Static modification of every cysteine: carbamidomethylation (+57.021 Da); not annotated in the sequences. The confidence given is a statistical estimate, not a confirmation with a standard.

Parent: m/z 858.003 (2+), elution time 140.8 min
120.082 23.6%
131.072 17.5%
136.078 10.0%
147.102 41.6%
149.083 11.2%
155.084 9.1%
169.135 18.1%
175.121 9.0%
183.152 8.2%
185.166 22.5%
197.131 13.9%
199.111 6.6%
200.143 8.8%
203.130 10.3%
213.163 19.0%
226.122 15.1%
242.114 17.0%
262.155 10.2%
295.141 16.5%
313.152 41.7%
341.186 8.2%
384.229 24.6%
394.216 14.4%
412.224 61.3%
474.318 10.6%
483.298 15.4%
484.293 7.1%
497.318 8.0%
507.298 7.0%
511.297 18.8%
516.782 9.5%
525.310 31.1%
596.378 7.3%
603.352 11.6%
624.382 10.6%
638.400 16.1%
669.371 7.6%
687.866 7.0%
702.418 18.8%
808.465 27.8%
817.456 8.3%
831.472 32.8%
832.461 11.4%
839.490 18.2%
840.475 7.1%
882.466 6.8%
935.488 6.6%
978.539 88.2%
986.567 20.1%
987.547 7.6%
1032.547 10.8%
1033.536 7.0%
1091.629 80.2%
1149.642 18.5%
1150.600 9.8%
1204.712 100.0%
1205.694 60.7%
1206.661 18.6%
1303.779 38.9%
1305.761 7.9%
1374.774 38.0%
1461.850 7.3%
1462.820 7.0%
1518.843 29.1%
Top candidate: VPGSAVLLFEVELVSR
Assignment confidence: 0.99
PTMs: none
Elemental formula: C79H131N19O23
Explained intensity: 59%
Cleavages seen: 14 of 15
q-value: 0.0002
From protein: Peptidyl-prolyl cis-trans isomerase FKBP10 (FKBP10, Q96AY3)
Organism: Homo sapiens
Cleavage: one end was not made by the enzyme
Order not fixed by the main ion series: L13-V14
Peak assignments: 120.082 -> imm. F | 155.084 -> int(PG) | 169.135 -> a2 | 175.121 -> y1 | 185.166 -> int(VL-CO) | 197.131 -> b2 | 213.163 -> int(VL) | 262.155 -> y2 | 313.152 -> int(PGSA) | 341.186 -> b4 | 384.229 -> a5 | 394.216 -> b5-H2O | 412.224 -> b5 | 474.318 -> y4 | 483.298 -> a6 | 511.297 -> b6 | 525.310 -> int(PGSAVL) | 603.352 -> y5 | 624.382 -> b7 | 702.418 -> y6 | 808.465 -> y15 2+ | 831.472 -> y7 | 978.539 -> y8 | 1091.629 -> y9 | 1204.712 -> y10 | 1303.779 -> y11 | 1461.850 -> y13

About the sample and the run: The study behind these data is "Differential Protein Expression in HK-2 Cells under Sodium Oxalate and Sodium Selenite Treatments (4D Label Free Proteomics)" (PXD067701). The sample under study is from Homo sapiens. Sample details: strain: HK-2; material: cells; treatment: sodium oxalate. Enzymatic digestion was performed using trypsin. Fragmentation: HCD; instrument: Q Exactive.